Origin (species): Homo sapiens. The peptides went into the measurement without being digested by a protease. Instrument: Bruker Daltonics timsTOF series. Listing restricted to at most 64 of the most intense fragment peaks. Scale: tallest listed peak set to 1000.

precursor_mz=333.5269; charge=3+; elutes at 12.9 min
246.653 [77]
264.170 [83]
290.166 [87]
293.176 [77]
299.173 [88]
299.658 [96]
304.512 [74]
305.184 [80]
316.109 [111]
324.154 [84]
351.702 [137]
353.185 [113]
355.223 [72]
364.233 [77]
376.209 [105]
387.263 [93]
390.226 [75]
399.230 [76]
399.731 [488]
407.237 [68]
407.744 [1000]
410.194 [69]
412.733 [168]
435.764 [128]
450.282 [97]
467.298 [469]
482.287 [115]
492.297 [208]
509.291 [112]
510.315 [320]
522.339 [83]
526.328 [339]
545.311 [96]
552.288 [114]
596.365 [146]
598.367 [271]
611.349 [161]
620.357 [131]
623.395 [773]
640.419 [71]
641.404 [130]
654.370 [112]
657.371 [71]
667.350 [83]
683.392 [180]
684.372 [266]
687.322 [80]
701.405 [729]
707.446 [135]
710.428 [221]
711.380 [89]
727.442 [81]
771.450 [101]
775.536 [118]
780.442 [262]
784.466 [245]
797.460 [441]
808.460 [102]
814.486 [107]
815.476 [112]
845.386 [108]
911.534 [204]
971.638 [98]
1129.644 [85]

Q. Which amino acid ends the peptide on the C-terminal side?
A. Leucine or isoleucine, L/I.

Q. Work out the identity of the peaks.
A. 387.263 -> y3, 640.419 -> y5, 727.442 -> y6, 364.233 -> y6++, 814.486 -> y7, 407.744 -> y7++, 911.534 -> y8, 304.512 -> y8+++, 711.380 -> b7, 526.328 -> y4-NH3, 623.395 -> y5-NH3, 710.428 -> y6-NH3, 355.223 -> y6-H2O++, 797.460 -> y7-NH3, 399.230 -> y7-NH3++, 815.476 -> y7 isotope

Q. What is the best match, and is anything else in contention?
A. SPSSPRVRL [very strong]